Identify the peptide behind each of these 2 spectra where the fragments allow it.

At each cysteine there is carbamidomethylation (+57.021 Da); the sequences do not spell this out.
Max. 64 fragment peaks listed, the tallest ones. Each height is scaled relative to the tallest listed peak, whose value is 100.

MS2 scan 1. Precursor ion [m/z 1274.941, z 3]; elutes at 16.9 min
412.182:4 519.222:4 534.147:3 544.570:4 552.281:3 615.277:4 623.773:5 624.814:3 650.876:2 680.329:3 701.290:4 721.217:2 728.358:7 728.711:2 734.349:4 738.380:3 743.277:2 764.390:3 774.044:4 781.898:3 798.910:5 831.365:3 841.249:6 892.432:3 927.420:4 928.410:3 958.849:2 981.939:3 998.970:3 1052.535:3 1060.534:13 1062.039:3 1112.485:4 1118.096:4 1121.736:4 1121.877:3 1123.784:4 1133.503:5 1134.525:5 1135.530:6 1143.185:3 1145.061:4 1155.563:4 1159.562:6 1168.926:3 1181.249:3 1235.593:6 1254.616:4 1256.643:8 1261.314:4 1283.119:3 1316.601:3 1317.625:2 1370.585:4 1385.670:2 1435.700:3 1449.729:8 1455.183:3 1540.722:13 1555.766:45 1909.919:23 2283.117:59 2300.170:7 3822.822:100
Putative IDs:
1. IGRFGYGYGPYQPVPEQPLYPQPYQPQYQQYT, 0.60
Fragment matches: y7 = 927.420; b12^2+ = 680.329; b14 = 1555.766; b17 = 1909.919; b19^2+ = 1060.534; b20 = 2283.117; b22^2+ = 1254.616; p = 3822.822; int(PEQPLY) = 728.358

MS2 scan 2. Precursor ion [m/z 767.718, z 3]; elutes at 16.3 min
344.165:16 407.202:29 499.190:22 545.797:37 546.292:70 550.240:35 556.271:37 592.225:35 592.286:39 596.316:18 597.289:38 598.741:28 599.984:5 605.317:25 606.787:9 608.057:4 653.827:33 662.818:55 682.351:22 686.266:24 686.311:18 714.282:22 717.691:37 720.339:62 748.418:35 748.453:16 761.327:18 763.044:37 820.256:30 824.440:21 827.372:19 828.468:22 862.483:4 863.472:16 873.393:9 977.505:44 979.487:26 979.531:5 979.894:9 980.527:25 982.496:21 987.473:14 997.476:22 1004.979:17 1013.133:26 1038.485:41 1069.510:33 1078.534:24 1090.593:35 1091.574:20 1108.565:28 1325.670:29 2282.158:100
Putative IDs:
1. IITHPN[+0.9840]FN[+0.9840]GNTLDNDIM[+15.9949]LIK, 0.45
2. IITHPN[+0.9840]FNGN[+0.9840]TLDNDIM[+15.9949]LIK, 0.20
3. IITHPNFN[+0.9840]GN[+0.9840]TLDNDIM[+15.9949]LIK, 0.15
Fragment matches (first sequence): y6 = 748.418; y7 = 862.483; y8 = 977.505; y9 = 1090.593; y9^2+ = 545.797; y10^2+ = 596.316; y17^2+ = 987.473; b7 = 824.440; b12^2+ = 662.818; b13^2+ = 720.339; b11-H2O^2+ = 597.289; b12-H2O^2+ = 653.827; b19-NH3^2+ = 1069.510

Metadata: Sample species: Homo sapiens. Proteins were proteolysed with trypsin. Fragmentation: CID; instrument: timsTOF Pro.